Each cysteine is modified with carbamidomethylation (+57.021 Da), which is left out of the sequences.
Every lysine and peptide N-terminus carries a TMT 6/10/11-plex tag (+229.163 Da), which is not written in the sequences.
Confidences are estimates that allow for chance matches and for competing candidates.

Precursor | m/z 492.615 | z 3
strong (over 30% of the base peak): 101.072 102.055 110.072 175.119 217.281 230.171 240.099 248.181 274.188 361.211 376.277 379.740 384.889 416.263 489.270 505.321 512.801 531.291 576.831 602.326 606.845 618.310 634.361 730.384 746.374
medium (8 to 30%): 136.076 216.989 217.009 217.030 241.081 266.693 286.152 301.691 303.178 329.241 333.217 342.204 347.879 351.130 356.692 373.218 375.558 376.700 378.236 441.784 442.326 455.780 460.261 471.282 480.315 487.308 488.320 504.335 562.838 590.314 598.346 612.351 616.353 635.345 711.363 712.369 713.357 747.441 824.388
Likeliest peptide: QHADAVHLISR 55%; alternatively MGLIQTADQLR at M+1 10%; alternatively anything else 35%
Ion assignments (first sequence):
| m/z | ion |
|---|---|
| 175.12 | y(1)+ |
| 488.32 | y(4)+ |
| 376.70 | b(5)++ |
| 101.07 | Imm-Q |
| 110.07 | Imm-H |
| 230.17 | whole tag |

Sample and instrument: Taxonomy: Rattus norvegicus. Sample conditions: material: adenohypophysis; multiplexed conditions: negative control and GnRH (gonadorelin) treated. Enzyme: trypsin. The peptide ions were fragmented by HCD; the mass spectrometer was Q Exactive HF.